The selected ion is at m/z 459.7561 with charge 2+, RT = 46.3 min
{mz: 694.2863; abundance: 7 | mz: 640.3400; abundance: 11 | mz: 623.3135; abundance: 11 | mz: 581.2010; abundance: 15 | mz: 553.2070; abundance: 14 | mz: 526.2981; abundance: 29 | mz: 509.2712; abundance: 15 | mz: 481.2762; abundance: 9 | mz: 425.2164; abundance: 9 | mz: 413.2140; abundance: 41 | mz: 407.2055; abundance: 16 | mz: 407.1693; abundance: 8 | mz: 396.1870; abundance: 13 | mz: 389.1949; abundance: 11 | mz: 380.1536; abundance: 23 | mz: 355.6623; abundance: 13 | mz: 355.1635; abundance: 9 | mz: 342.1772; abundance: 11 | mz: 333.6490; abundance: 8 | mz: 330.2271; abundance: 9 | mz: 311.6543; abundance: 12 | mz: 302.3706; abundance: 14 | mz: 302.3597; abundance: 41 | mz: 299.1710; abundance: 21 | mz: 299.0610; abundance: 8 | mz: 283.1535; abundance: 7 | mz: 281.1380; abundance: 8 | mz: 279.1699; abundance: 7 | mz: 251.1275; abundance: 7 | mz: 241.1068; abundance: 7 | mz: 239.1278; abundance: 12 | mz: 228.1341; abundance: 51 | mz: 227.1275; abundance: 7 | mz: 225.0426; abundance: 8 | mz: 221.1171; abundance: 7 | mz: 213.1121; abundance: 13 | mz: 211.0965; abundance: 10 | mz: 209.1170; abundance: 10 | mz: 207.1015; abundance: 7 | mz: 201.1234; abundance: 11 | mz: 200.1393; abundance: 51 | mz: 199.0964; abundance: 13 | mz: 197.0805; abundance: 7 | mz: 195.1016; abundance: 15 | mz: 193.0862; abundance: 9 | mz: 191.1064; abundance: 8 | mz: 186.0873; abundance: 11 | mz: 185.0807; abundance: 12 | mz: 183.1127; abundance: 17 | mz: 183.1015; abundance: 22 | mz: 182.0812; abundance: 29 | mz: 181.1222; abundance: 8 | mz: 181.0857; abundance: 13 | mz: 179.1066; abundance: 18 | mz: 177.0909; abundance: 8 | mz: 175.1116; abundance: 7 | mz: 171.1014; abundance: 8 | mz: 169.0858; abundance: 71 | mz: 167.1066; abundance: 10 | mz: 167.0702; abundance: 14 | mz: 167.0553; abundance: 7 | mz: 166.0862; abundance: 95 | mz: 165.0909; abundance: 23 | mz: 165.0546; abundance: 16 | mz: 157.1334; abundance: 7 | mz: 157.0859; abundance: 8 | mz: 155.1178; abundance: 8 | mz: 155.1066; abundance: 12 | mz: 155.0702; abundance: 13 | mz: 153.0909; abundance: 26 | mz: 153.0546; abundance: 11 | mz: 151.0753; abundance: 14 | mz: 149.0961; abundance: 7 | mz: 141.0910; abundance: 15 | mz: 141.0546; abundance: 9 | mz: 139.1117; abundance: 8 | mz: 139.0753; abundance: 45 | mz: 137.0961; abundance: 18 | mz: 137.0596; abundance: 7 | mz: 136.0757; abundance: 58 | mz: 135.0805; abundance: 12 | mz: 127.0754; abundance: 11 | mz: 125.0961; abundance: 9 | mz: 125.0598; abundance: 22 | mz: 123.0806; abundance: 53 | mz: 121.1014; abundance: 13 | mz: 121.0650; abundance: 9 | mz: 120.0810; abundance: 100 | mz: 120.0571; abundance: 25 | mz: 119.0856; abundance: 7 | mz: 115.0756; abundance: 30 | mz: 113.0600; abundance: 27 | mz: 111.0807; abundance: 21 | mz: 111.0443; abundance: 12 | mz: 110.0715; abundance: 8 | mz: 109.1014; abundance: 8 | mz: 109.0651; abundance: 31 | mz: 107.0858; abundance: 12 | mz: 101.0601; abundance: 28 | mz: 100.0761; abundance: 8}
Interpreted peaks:
* 166.09 = y1+
* 279.17 = y2+
* 228.13 = b2+
* 299.17 = b3+
* 413.21 = b4+
* 526.30 = b5+
* 640.34 = b6+
* 396.19 = b4-NH3+
* 509.27 = b5-NH3+
* 623.31 = b6-NH3+
* 200.14 = a2+
* 342.18 = NIN internal
* 120.08 = immonium F
Likeliest peptide: NLANINIF
Posterior probability: 0.98
Modified residues: none | Elemental formula: C42H67N11O12 | Mass error: +0.6 ppm | Observed mass: 917.498 Da | Specificity: one end was not made by the enzyme | Order taken from the database: N1-L2

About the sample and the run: The origin of the sample is Legionella pneumophila. Sucrose gradient membrane fractionation into 12 fractions, optional 8 M urea extraction, SDS-PAGE, in-gel trypsin/chymotrypsin digestion; Easy-nLC 1200 reversed phase 57 or 87 min gradient, Q Exactive HF data-dependent HCD. Digest: trypsin. Fragmentation type: HCD.